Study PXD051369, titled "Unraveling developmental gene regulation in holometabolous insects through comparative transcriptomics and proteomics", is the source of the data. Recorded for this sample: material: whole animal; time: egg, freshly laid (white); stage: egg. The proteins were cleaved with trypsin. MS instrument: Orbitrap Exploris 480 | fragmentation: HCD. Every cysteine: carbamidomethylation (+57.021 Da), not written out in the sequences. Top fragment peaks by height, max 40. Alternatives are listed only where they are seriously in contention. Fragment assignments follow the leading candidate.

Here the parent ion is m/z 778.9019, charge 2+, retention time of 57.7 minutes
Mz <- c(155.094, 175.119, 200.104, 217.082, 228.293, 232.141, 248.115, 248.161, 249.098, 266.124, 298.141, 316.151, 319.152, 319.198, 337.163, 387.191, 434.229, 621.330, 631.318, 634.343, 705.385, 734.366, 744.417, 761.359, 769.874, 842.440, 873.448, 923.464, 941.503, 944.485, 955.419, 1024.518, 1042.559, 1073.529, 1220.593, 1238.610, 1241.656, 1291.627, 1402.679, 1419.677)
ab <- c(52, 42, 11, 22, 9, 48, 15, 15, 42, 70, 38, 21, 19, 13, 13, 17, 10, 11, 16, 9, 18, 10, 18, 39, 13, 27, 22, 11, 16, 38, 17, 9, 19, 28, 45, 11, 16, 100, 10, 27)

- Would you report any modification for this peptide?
  No, none.

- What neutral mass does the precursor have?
  The calculation (m/z − 1.00728) × 2 returns 1555.789 Da.

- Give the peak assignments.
  y2 at 248.161 | y3 at 319.198 | y4 at 434.229 | y6 at 634.343 | y7 at 705.385 | y8 at 842.440 | y9 at 941.503 | y10 at 1042.559 | y12 at 1241.656 | y12^2 at 621.330 | b2 at 217.082 | b3 at 316.151 | b4 at 387.191 | b9 at 923.464 | b10 at 1024.518 | b12 at 1238.610 | b3-H2O at 298.141 | b12-H2O at 1220.593 | b13-H2O at 1291.627 | int AQ at 200.104

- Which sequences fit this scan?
  DTVAQTVHATVDATK
Confidence: 0.99

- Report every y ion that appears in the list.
  y2, y3, y4, y6, y7, y8, y9, y10 and y12.

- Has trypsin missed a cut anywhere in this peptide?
  No missed sites.